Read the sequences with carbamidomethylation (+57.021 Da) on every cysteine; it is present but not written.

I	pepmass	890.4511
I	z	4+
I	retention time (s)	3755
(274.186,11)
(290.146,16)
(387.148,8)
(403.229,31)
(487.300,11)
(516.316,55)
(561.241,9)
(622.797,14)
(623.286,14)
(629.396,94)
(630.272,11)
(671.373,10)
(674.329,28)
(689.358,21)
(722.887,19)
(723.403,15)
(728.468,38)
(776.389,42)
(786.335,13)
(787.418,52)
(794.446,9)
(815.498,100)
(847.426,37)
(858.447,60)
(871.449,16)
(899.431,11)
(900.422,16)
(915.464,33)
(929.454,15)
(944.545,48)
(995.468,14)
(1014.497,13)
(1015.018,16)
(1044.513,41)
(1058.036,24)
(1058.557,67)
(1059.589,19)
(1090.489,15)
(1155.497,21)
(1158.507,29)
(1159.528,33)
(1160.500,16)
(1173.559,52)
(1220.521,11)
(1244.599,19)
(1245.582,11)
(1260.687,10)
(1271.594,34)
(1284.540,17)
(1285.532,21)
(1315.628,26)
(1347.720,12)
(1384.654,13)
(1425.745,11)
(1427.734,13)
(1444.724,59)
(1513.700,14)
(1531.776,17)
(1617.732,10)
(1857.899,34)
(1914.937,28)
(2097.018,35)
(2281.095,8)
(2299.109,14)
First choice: M[Oxidation]RQELLAGEEAAEGDKIGLSPSTTNESVIIIDR, probability 0.99
Modifications: oxidation on M1
Formula: C149H252N42O56S
Monoisotopic mass: 3557.7883 Da
Error: -3.7 ppm
Intensity explained: 60%
Cleavages seen: 22 of 32
Measured neutral mass: 3557.775 Da
Interpreted peaks: y7 at 815.498, y5 at 629.396, b7 at 858.447, y4 at 516.316, b6 at 787.418, b10 at 1173.559, y8 at 944.545, b9 at 1044.513, y6 at 728.468, b20-H2O at 2097.018, b17 at 1857.899, b8 at 915.464, y3 at 403.229, b18 at 1914.937, b5 at 674.329, b12 at 1315.628, b20^2+ at 1058.036, y13^2+ at 722.887, b11 at 1244.599, y14 at 1531.776, y2 at 290.146, b17^2+ at 929.454, b22 at 2299.109, b11^2+ at 622.797, y13-NH3 at 1427.734, b19^2+ at 1014.497, y12 at 1347.720, int PSTTNE at 630.272, y11 at 1260.687, b7-CH4SO at 794.446, b4 at 561.241, int AGEE at 387.148, b22-H2O at 2281.095

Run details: Source species: Sordaria macrospora. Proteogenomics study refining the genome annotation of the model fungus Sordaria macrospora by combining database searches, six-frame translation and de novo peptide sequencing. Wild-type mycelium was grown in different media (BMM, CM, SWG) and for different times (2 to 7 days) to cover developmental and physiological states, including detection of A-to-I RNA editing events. Sample conditions: strain: R19027 (wild type); genotype: wild type; genome: PRJNA391581; material: mycelium; time: 7 days; medium: BMM liquid medium; method: trypsin digestion, pH 8. The proteins were cleaved with trypsin.